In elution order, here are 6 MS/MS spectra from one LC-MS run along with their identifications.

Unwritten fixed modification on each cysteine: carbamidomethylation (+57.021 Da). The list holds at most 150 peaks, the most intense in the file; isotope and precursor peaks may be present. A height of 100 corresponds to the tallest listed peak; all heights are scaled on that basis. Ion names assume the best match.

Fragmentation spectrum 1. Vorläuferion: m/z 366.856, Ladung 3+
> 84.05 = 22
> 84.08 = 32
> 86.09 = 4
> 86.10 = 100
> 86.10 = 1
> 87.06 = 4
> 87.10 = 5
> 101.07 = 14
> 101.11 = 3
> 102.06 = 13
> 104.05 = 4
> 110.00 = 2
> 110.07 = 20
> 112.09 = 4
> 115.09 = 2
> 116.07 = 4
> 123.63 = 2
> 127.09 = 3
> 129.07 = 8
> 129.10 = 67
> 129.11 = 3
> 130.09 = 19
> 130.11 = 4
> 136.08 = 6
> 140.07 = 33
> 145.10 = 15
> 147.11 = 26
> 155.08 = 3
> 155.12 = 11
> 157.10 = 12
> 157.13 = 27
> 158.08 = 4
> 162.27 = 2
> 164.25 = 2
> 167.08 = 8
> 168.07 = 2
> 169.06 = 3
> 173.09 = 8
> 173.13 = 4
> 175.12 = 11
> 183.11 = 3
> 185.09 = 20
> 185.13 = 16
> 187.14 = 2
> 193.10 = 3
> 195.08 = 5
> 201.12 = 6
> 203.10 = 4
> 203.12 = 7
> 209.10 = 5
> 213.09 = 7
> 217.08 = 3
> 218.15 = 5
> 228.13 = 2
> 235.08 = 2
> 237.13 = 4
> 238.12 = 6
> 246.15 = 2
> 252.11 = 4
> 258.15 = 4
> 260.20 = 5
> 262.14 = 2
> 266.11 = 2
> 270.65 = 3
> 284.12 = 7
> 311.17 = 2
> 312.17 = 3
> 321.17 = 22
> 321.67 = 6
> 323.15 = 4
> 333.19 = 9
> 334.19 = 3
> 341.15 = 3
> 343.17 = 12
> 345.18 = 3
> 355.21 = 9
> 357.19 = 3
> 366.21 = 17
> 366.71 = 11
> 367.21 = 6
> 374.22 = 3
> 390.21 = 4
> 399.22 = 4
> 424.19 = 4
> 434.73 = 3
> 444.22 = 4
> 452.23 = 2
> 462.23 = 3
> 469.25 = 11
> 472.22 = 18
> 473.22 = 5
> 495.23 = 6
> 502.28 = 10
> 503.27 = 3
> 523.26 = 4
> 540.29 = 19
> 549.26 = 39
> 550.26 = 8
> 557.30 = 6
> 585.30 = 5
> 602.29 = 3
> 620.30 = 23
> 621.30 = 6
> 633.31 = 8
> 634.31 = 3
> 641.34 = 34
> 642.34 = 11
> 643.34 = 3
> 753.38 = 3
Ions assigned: 147.11: y1 +K | 218.15: y2 +A | 355.21: y3 +H | 469.25: y4 +N | 540.29: y5 +A | 270.65: y5 2+ | 641.34: y6 +T | 321.17: y6 2+ | 399.22: y8 2+ +GV | 434.73: y9 2+ +A | 129.10: y1-H2O | 130.09: y1-NH3 | 201.12: y2-NH3 | 452.23: y4-NH3 | 523.26: y5-NH3 | 262.14: y5-NH3 2+ | 312.17: y6-H2O 2+ | 390.21: y8-H2O 2+ | 213.09: b2-H2O | 284.12: b3-H2O | 341.15: b4-H2O | 102.06: a1 | 203.10: a2 | 228.13: int(AGV) | 258.15: int(GVT) | 323.15: int(ANH) | 424.19: int(TANH) | 84.05: E-H2O immonium | 84.08: K-NH3 immonium | 87.06: N immonium | 101.11: K immonium | 110.07: H immonium | 130.11: y1-H2O 13C | 321.67: y6 2+ 13C | 642.34: y6 13C | 643.34: y6 13C2
What it could be: {"ETAGVTANHAK": 0.99}
Bond coverage: 8 of 10
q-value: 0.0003

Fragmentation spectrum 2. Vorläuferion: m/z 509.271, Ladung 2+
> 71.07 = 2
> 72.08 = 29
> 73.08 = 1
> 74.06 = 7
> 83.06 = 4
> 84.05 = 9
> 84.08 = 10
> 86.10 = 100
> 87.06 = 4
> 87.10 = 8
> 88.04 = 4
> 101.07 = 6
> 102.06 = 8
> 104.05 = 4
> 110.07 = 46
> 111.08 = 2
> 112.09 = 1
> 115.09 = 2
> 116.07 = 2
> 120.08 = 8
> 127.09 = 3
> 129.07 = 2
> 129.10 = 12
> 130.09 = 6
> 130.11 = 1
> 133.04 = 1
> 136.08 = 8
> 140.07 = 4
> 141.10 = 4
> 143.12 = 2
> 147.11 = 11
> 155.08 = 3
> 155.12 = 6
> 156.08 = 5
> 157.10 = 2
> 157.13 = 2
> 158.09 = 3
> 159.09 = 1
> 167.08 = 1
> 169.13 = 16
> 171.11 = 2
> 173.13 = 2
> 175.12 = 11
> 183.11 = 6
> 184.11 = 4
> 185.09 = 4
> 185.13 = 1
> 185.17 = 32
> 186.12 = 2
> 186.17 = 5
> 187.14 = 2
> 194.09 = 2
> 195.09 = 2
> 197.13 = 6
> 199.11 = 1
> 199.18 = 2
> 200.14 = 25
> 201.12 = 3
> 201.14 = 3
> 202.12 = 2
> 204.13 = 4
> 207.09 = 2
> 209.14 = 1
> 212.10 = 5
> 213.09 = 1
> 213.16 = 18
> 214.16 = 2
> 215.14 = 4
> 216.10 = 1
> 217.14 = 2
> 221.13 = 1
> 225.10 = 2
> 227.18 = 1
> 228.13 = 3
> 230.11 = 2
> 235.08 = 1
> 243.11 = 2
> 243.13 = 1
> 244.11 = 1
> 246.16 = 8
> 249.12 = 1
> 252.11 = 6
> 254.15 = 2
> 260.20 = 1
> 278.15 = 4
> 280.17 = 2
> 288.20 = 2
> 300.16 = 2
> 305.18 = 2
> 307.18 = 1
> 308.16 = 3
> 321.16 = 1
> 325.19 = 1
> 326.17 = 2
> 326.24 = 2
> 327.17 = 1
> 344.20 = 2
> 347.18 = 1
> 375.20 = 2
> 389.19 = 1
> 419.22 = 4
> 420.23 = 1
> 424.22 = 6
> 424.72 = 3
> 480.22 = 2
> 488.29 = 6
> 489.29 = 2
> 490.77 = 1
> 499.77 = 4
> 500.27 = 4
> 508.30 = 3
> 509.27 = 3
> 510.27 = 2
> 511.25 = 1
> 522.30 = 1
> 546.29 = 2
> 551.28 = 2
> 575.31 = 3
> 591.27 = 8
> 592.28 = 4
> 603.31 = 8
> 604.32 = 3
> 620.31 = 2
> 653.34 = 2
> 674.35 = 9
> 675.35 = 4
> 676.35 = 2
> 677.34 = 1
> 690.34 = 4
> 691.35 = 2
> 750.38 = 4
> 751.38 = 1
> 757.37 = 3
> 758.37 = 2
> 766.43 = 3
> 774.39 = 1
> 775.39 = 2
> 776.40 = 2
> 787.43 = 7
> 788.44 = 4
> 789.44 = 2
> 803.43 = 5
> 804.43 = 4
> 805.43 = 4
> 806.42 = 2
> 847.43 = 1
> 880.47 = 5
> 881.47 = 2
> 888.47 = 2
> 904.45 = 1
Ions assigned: 175.12: y1 +R | 246.16: y2 +A | 375.20: y3 +E | 488.29: y4 +I | 603.31: y5 +D | 674.35: y6 +A | 787.43: y7 +L | 230.11: b2 +QT | 158.09: y1-NH3 | 212.10: b2-H2O | 213.09: b2-NH3 | 325.19: b3-H2O | 326.17: b3-NH3 | 511.25: b5-H2O | 101.07: a1 | 202.12: a2 | 499.77: precursor-H2O 2+ | 300.16: int(LAD) | 74.06: T immonium | 84.05: E-H2O immonium | 86.10: L/I immonium | 88.04: D immonium | 102.06: E immonium | 112.09: R-NH3 immonium | 87.10: L/I immonium 13C | 489.29: y4 13C | 500.27: precursor-H2O 2+ 13C | 604.32: y5 13C | 675.35: y6 13C | 676.35: y6 13C2 | 788.44: y7 13C | 789.44: y7 13C2
What it could be: {"QTLADIEAR picked at isotope +1": 0.85, "LGPGFVNGEK": 0.10}
The fragments do not clearly separate these candidates.
Bond coverage: 7 of 8

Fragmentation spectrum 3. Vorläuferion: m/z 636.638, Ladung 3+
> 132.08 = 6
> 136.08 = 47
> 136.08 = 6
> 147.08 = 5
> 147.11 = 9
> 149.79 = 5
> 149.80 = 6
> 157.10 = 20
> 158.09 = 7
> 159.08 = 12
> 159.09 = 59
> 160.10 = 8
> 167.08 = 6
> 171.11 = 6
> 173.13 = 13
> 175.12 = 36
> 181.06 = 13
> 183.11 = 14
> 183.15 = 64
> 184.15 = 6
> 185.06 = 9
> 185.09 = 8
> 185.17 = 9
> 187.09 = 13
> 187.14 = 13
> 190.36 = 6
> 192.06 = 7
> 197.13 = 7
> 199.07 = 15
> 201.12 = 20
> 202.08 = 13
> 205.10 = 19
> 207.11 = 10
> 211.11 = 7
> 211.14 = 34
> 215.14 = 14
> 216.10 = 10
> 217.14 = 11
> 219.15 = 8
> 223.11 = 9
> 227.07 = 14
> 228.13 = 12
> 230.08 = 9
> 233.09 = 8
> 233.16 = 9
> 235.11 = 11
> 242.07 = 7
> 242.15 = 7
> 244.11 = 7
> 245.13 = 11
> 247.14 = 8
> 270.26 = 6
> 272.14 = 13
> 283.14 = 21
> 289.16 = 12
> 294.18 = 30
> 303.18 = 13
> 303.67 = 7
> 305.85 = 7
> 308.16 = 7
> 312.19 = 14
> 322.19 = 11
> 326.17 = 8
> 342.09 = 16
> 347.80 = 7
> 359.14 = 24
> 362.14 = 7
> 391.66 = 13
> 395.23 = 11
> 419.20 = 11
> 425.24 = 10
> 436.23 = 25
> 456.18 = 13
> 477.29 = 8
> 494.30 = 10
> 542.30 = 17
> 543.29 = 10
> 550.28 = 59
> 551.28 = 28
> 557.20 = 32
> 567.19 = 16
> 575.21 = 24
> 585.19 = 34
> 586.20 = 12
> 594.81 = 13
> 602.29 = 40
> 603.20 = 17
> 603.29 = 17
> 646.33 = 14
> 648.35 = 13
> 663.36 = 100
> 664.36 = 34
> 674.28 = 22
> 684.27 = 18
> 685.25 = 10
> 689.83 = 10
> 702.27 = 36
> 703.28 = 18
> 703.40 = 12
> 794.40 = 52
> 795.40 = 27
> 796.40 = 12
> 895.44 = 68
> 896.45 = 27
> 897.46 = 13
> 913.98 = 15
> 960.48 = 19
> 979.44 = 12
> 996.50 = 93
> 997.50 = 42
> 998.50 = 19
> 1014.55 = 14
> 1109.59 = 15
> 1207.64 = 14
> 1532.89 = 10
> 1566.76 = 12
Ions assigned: 175.12: y1 +R | 289.16: y2 +N | 436.23: y3 +F | 550.28: y4 +N | 663.36: y5 +L | 794.40: y6 +M | 895.44: y7 +T | 996.50: y8 +T | 1109.59: y9 +I | 603.20: b5 | 702.27: b6 +V | 158.09: y1-NH3 | 272.14: y2-NH3 | 419.20: y3-NH3 | 646.33: y5-NH3 | 594.81: y10-H2O 2+ | 227.07: b2-H2O | 342.09: b3-H2O | 585.19: b5-H2O | 684.27: b6-H2O | 575.21: a5 | 674.28: a6 | 294.18: int(PIT-H2O) | 312.19: int(PIT) | 359.14: int(DGW) | 159.09: W immonium | 160.10: W immonium 13C | 551.28: y4 13C | 586.20: b5-H2O 13C | 664.36: y5 13C | 703.28: b6 13C | 896.45: y7 13C | 997.50: y8 13C | 998.50: y8 13C2
What it could be: {"EDDGWVPITTMLNFNR": 0.99}
Bond coverage: 11 of 15
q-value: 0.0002

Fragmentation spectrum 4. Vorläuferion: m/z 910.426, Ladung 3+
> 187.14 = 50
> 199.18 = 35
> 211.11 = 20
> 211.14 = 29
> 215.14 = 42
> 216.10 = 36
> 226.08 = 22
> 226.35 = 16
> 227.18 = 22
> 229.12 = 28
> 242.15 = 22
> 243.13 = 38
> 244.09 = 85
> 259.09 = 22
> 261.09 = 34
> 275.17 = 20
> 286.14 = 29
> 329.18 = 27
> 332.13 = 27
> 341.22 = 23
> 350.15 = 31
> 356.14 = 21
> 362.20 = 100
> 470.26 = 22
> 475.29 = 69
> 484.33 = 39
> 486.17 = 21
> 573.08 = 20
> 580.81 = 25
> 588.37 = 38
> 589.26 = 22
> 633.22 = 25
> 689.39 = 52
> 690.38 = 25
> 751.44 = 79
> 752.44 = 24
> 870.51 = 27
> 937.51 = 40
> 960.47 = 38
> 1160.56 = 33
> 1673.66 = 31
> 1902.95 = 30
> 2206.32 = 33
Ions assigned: 275.17: y2 +QK | 362.20: y3 +S | 475.29: y4 +I | 588.37: y5 +L | 751.44: y6 +Y | 937.51: y7 +W | 227.18: b2 +LL | 341.22: b3 +N | 470.26: b4 +E | 199.18: a2 | 329.18: int(ISQ) | 332.13: int(EMA) | 752.44: y6 13C
What it could be: {"LLNEVEMAEMEENEMWYLISQK": 0.90}
Bond coverage: 9 of 21
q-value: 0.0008

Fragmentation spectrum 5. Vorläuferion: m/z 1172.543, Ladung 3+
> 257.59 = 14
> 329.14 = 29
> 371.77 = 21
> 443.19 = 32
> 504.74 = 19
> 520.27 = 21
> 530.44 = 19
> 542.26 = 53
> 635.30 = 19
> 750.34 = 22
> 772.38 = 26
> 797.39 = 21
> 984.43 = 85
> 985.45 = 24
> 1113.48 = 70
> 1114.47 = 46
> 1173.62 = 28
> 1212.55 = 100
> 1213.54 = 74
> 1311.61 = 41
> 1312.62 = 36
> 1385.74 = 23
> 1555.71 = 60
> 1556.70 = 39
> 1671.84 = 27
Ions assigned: 520.27: y4 | 635.30: y5 +D | 750.34: y6 +D | 984.43: y8 +SF | 1113.48: y9 +E | 1212.55: y10 +V | 1311.61: y11 +V | 329.14: b3 +NDV | 443.19: b4 +N | 542.26: b5 +V | 797.39: b8-H2O | 1213.54: y10 13C | 1312.62: y11 13C
What it could be: {"NDVNVSSVVDADGLIEGNYDQVVESFDDMELK": 0.90}
Bond coverage: 10 of 31
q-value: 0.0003

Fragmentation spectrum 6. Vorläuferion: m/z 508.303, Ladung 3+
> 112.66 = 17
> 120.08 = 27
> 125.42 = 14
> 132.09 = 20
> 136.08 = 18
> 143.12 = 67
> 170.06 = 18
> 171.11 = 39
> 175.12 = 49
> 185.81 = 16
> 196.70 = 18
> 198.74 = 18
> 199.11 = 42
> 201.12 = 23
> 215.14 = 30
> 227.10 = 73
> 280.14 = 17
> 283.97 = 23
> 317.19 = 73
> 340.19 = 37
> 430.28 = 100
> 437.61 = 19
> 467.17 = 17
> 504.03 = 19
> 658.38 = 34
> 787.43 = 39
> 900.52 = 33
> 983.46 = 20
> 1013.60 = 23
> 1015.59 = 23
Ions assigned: 175.12: y1 +R | 317.19: y3 +AA | 430.28: y4 +L | 658.38: y6 +DI | 787.43: y7 +E | 900.52: y8 +L | 1013.60: y9 +I | 171.11: b2 +GL | 143.12: a2 | 199.11: int(PE-CO) | 227.10: int(PE) | 340.19: int(LPE)
What it could be: {"GLLPEILEDILAAR": 0.99}
Bond coverage: 8 of 13
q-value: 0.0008

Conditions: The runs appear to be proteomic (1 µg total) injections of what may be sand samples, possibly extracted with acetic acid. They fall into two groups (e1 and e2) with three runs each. Protein digestion was performed with trypsin. Acquired with HCD fragmentation.